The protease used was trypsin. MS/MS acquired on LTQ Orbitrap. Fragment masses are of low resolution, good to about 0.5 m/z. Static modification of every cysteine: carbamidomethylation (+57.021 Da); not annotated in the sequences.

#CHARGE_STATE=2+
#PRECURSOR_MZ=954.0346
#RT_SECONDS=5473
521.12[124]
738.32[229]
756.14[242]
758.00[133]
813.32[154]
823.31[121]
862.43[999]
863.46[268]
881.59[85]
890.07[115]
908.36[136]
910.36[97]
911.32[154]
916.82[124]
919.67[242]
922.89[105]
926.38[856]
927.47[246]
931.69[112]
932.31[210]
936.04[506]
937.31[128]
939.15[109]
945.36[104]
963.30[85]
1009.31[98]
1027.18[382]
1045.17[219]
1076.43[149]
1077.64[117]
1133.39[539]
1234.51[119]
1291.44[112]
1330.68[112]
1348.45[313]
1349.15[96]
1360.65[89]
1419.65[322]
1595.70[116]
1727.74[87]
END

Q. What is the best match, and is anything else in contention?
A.
#1 SVGMIAGGTGITPMLQVIR[Label:13C(6)]	0.99

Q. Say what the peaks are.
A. 521.12 y4, 862.43 y7, 963.30 y8, 1076.43 y9, 1133.39 y10, 1234.51 y11, 1291.44 y12, 1348.45 y13, 1419.65 y14, 910.36 y18^2, 1045.17 b12, 823.31 y16-H2O^2, 756.14 b9-H2O, 813.32 b10-H2O, 926.38 b11-H2O, 1027.18 b12-H2O, 1595.70 b17-H2O, 863.46 y7 iso1, 927.47 b11-H2O iso1

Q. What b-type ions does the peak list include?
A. b12.

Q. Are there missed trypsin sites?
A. No missed sites.

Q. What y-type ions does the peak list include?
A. y4, y7, y8, y9, y10, y11, y12, y13, y14 and y18.